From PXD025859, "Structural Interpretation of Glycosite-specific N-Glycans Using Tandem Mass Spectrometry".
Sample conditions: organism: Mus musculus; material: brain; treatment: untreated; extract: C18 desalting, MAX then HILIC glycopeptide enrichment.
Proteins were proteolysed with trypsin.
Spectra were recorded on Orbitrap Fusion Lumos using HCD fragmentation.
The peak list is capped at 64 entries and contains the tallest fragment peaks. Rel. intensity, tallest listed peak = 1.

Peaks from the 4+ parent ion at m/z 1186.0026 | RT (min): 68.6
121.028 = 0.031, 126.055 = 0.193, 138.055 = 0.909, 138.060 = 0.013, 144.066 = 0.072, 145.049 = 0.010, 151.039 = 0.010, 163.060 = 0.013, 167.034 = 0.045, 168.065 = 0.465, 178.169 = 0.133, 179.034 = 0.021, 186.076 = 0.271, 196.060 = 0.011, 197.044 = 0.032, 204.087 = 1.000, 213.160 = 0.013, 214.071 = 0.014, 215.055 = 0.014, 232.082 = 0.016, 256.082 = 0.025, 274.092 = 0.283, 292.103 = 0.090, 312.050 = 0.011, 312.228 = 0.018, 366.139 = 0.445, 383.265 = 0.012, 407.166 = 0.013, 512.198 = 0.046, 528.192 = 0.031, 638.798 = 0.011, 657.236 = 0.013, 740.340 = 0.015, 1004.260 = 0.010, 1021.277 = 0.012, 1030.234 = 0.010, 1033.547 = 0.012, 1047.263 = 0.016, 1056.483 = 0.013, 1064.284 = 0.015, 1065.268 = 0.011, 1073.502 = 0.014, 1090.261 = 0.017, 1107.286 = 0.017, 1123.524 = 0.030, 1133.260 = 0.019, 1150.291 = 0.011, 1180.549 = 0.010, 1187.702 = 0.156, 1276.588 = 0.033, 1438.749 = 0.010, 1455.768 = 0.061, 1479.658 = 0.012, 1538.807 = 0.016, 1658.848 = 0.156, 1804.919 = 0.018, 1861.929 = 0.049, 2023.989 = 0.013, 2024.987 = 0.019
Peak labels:
y10+ 1073.502
b2+ +VL 213.160
b3+ +V 312.228
b4+ +A 383.265
y10-NH3+ 1056.483
oxonium HexNAc fragment 138.055
oxonium HexNAc fragment 144.066
oxonium HexNAc-2H2O 168.065
oxonium HexNAc-H2O 186.076
oxonium HexNAc 204.087
oxonium NeuAc-H2O 274.092
oxonium NeuAc 292.103
oxonium HexHexNAc 366.139
oxonium HexHexNAcFuc 512.198
oxonium Hex2HexNAc 528.192
oxonium HexHexNAcNeuAc 657.236
Y0+ 1455.768
Y1+ 1658.848
Y1+Fuc+ 1804.919
Y2+ 1861.929
Y3+ 2023.989
Y3+ isotope 2024.987
Suggested sequence: VLVAPPSEEANTTK with an N-glycan of about 3285 Da, composition not settled
Certainty: fairly confident
Next best: none close